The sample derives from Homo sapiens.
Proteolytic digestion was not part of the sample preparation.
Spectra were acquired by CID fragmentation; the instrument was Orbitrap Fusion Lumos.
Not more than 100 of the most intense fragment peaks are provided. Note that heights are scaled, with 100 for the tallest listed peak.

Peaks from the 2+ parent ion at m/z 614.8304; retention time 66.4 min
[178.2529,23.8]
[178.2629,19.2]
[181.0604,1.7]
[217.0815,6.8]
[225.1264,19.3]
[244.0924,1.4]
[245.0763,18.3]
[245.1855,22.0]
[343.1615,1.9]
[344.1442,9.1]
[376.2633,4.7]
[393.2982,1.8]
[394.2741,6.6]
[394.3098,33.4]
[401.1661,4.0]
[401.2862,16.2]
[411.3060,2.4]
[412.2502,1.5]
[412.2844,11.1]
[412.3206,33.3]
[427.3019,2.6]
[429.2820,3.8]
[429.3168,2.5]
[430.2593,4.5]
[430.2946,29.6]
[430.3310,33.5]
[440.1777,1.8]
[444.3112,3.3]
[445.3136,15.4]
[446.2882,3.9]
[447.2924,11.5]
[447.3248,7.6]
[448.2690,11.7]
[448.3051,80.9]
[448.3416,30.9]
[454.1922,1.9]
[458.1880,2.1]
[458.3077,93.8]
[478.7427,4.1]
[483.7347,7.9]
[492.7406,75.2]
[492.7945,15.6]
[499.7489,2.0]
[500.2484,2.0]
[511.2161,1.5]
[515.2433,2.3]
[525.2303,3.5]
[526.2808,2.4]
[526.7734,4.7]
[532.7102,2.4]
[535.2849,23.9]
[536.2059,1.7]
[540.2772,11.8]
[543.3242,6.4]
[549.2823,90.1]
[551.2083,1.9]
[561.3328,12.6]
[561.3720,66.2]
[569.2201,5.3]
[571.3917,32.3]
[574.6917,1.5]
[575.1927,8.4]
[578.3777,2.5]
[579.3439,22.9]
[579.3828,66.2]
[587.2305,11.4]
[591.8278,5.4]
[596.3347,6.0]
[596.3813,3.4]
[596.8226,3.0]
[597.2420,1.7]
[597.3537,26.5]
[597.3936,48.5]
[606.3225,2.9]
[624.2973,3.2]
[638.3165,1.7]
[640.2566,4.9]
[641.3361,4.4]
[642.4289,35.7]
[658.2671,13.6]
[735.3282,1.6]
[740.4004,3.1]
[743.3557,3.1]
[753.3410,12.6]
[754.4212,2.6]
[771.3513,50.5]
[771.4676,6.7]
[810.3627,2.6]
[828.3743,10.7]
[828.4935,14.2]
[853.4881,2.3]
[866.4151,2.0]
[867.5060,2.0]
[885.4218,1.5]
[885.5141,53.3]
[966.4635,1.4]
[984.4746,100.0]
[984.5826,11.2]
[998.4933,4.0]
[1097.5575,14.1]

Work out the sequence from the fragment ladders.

The neutral mass calculated from the precursor m/z 614.8304 and charge 2+ is 1227.646 Da.

y ions: C-terminus first, starting mass water plus a proton (19.018):
y2 245.1855: +226.1677 = possibly L/I + L/I
y3 401.2862: +156.1007 = R
y4 458.3077: +57.0215 = G
y5 571.3917: +113.0840 = L/I
y6 642.4289: +71.0372 = A
y7 771.4676: +129.0387 = E
y8 828.4935: +57.0259 = G
y9 885.5141: +57.0206 = G
y10 984.5826: +99.0685 = V
Subtract the last y ion from the whole peptide (MH+): 244.07 = possibly D + E, or M(+15.99) + P

Start at 1.007 (a proton) and follow the b series from the N-terminus:
b2 245.0763: +244.0690 = possibly D + E, or M(+15.99) + P
b3 344.1442: +99.0679 = V
b4 401.1661: +57.0219 = G
b5 458.1880: +57.0219 = G
b6 587.2305: +129.0425 = E
b7 658.2671: +71.0366 = A
b8 771.3513: +113.0842 = L/I
b9 828.3743: +57.0230 = G
b10 984.4746: +156.1003 = R
b11 1097.5575: +113.0829 = L/I
Remainder from the last b ion to MH+ minus water: 113.09 = L/I

From these steps alone: <244.0690>VGGEALGRLL. Leu and Ile weigh the same, so both are written L.

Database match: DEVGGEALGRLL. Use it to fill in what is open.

- DE: calculated 244.070, observed 244.0690
Calculated mass 1227.646 Da; observed 1227.646 Da.

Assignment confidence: 99%
Matched peaks: {"217.08": "a2", "244.09": "internal-GGE", "245.08": "b2", "245.19": "y2", "343.16": "internal-EVGG", "344.14": "b3", "401.17": "b4", "401.29": "y3", "440.18": "b5-H2O", "458.19": "b5", "458.31": "y4", "483.73": "b10-H2O++", "492.74": "b10++", "492.79": "y10++", "540.28": "b11-H2O++", "549.28": "b11++", "569.22": "b6-H2O", "571.39": "y5", "587.23": "b6", "606.32": "precursor-NH3++", "640.26": "b7-H2O", "642.43": "y6", "658.27": "b7", "743.36": "a8", "753.34": "b8-H2O", "771.35": "b8", "771.47": "y7", "810.36": "b9-H2O", "828.37": "b9", "828.49": "y8", "867.51": "y9-H2O", "885.51": "y9", "966.46": "b10-H2O", "984.47": "b10", "984.58": "y10", "1097.56": "b11"}